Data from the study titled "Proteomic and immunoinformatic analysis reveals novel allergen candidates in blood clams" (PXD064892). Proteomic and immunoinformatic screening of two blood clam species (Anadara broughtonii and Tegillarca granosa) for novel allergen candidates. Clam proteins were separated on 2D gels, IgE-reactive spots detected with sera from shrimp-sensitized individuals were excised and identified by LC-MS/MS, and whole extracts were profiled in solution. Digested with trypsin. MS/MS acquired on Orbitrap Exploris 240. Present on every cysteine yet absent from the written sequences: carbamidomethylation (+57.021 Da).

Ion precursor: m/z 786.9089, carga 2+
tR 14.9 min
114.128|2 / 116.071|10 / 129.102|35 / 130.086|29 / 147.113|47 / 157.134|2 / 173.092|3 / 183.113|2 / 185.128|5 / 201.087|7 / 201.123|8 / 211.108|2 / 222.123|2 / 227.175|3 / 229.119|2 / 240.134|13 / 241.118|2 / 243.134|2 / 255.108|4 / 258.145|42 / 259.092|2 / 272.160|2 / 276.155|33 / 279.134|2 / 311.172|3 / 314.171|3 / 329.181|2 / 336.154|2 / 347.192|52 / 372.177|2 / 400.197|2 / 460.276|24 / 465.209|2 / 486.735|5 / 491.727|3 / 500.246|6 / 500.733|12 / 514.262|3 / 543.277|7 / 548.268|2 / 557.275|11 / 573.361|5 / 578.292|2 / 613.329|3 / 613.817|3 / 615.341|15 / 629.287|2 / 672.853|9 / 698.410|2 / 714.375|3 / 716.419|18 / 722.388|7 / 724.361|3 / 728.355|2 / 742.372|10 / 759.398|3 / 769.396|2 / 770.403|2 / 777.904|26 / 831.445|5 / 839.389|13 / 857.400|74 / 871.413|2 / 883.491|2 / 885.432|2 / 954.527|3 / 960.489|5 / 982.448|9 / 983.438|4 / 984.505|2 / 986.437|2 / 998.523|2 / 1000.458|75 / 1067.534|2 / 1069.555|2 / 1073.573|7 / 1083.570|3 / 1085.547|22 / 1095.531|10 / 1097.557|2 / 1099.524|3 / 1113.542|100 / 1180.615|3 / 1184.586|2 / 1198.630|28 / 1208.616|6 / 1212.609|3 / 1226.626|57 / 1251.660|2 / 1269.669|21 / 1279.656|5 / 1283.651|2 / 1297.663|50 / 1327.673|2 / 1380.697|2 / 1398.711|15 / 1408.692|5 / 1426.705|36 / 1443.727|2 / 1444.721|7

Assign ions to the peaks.
147.113 y1, 276.155 y2, 347.192 y3, 460.276 y4, 573.361 y5, 716.419 y6, 831.445 y7, 960.489 y8, 1073.573 y9, 615.341 y10^2, 672.853 y11^2, 722.388 y12^2, 229.119 b2, 500.246 b4, 613.329 b5, 742.372 b6, 857.400 b7, 1000.458 b8, 500.733 b8^2, 1113.542 b9, 557.275 b9^2, 1226.626 b10, 613.817 b10^2, 1297.663 b11, 1426.705 b12, 129.102 y1-H2O, 130.086 y1-NH3, 258.145 y2-H2O, 329.181 y3-H2O, 698.410 y6-H2O, 1327.673 y11-NH3, 211.108 b2-H2O, 724.361 b6-H2O, 839.389 b7-H2O, 982.448 b8-H2O, 983.438 b8-NH3, 491.727 b8-H2O^2, 1095.531 b9-H2O, 548.268 b9-H2O^2, 1208.616 b10-H2O, 1279.656 b11-H2O, 1408.692 b12-H2O, 201.123 a2, 714.375 a6, 1085.547 a9, 1198.630 a10, 1269.669 a11, 1398.711 a12, 777.904 precursor-H2O^2, 157.134 LA-CO internal, 173.092 AE-CO internal, 185.128 LA internal, 201.087 AE internal, 227.175 LL internal, 243.134 LE internal, 259.092 DE(me) internal, 314.171 LAE internal, 372.177 DE(me)L internal, 514.262 DRLE internal

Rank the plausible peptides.
- EVDRLEDE(me)LLAEK	good

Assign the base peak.
m/z 1113.542: b9, the first 9 residues (EVDRLEDEL), charge 1+.

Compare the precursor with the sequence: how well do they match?
The m/z calculates to 786.9094, so the error is -0.6 ppm.

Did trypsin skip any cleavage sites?
1, on the C-terminal side of R4.